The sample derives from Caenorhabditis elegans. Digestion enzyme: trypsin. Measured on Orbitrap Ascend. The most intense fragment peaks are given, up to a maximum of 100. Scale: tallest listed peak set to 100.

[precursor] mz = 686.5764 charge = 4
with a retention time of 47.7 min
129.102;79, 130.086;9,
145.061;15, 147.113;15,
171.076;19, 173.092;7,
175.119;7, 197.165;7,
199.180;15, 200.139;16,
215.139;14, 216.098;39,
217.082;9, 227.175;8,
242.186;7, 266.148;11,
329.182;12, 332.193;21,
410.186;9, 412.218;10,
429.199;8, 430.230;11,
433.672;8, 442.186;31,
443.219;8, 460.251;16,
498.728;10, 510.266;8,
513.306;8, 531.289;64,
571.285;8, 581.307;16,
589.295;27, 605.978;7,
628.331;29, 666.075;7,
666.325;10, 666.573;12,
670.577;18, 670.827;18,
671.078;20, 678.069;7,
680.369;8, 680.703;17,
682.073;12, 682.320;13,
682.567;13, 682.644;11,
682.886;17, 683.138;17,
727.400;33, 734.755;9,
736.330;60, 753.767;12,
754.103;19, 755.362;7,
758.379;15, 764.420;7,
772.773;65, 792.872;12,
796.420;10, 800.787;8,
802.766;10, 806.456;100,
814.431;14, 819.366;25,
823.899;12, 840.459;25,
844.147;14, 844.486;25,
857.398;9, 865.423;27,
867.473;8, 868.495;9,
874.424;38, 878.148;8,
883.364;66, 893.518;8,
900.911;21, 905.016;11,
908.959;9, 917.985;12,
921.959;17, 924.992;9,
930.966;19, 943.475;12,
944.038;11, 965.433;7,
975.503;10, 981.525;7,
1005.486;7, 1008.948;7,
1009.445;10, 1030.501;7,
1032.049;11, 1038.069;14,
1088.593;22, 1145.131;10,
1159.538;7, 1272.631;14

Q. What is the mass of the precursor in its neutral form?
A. Using (m/z − 1.00728) × 4, the mass is 2742.276 Da.

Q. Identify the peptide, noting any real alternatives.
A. AKAELDVSESELKDMTIM[+15.9949]M[+15.9949]EQGQK, 99%

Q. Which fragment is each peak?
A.
y1: 147.113
y3: 332.193
y4: 460.251
y5: 589.295
y6: 736.330
y7: 883.364
y7^2: 442.186
y8^2: 498.728
y13^2: 792.872
y14^2: 857.398
y15^2: 900.911
y16^2: 965.433
y17^2: 1008.948
b2: 200.139
b5: 513.306
b6: 628.331
b7: 727.400
b8: 814.431
b9: 943.475
b10: 1030.501
b11: 1159.538
b12: 1272.631
b14^2: 758.379
b15^2: 823.899
b16^2: 874.424
b17^2: 930.966
y1-18: 129.102
y1-17: 130.086
y5-18: 571.285
y7-64: 819.366
y7-64^2: 410.186
y7-17^2: 433.672
b8-18: 796.420
b16-18^2: 865.423
b17-18^2: 921.959
p-64^4: 670.577
p-18^4: 682.073
p-17^4: 682.320
internal-KAE: 329.182
internal-AELD: 429.199
p-64^4 M+1: 670.827
p-64^4 M+2: 671.078
p-17^4 M+1: 682.567
y17^2 M+1: 1009.445

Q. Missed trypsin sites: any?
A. 2, namely after K2 and K13.

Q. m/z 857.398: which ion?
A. m/z 857.398 corresponds to y14^2, i.e. the last 14 residues (ELKDMTIMMEQGQK), charge 2+.

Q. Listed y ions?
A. y1, y3, y4, y5, y6, y7, y8, y13, y14, y15, y16 and y17.

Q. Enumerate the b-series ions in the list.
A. b2, b5, b6, b7, b8, b9, b10, b11, b12, b14, b15, b16 and b17.